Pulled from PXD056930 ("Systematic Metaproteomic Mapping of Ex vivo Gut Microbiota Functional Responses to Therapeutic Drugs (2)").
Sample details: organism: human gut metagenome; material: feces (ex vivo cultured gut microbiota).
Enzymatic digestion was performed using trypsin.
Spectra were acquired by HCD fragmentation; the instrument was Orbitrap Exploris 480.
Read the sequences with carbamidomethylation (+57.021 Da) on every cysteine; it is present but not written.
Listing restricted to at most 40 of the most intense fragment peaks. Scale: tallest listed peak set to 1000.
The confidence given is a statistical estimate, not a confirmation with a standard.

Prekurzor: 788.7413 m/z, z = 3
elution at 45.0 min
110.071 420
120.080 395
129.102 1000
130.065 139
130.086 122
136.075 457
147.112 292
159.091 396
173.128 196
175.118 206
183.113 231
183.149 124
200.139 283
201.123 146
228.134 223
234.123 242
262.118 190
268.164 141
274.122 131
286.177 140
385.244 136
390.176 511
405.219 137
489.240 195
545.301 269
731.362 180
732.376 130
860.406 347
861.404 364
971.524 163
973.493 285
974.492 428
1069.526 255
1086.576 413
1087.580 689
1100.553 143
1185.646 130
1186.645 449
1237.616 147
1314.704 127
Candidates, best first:
1. KVEGDLTLAAEHEFGVYASTVK (60%)
Precursor neutral mass: 2363.202 Da
Identified fragments:
147.112	y1
971.524	y9
1100.553	y10
1237.616	y11
129.102	y1-H2O
130.086	y1-NH3
110.071	imm H
120.080	imm F
136.075	imm Y
Probably mixed in: NFQVLIEADGLAER, 2+, precursor 787.91. Ions: y1 175.118, b2 262.118, b3 390.176, y5 545.301, y8 860.406, y9 973.493, y10 1086.576, y11 1185.646